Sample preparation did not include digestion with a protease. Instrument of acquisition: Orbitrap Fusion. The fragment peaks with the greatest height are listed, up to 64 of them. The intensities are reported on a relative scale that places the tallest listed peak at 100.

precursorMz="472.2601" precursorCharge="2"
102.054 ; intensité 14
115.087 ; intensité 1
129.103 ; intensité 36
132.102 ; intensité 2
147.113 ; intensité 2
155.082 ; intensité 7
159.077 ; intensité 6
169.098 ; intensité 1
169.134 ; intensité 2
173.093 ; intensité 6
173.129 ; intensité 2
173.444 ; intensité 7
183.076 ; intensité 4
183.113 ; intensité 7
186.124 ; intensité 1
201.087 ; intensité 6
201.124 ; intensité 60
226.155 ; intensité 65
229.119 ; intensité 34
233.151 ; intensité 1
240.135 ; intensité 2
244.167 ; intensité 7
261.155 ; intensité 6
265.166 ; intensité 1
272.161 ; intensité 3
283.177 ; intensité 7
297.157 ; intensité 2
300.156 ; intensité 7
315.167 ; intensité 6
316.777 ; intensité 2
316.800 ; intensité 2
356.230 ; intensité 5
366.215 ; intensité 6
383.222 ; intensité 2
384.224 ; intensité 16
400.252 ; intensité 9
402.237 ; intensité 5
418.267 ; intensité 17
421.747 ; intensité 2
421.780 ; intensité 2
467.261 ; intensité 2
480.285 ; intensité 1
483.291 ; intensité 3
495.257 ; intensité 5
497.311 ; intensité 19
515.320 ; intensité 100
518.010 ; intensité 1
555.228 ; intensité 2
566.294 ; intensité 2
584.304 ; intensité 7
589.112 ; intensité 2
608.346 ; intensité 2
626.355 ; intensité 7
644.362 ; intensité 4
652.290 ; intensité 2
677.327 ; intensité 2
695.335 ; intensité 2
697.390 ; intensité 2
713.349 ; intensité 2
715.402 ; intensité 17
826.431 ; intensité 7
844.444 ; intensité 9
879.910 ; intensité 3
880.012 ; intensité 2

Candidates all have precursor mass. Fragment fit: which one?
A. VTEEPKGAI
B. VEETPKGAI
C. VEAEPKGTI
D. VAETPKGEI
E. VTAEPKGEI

Select C (VEAEPKGTI). How many b and y ions does each candidate match? 3 for A, 4 for B, 9 for C, 6 for D and 5 for E.

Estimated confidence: 99%
Labelled peaks: {"132.102": "y1", "233.151": "y2", "418.267": "y4", "515.320": "y5", "644.362": "y6", "715.402": "y7", "844.444": "y8", "229.119": "b2", "300.156": "b3", "400.252": "y4-H2O", "497.311": "y5-H2O", "626.355": "y6-H2O", "697.390": "y7-H2O", "826.431": "y8-H2O", "201.124": "a2", "272.161": "a3", "159.077": "int GT", "173.093": "int EA-CO", "183.076": "int EA-H2O", "186.124": "int KG", "201.087": "int EA", "226.155": "int PK", "283.177": "int PKG", "384.224": "int PKGT", "102.054": "immonium E"}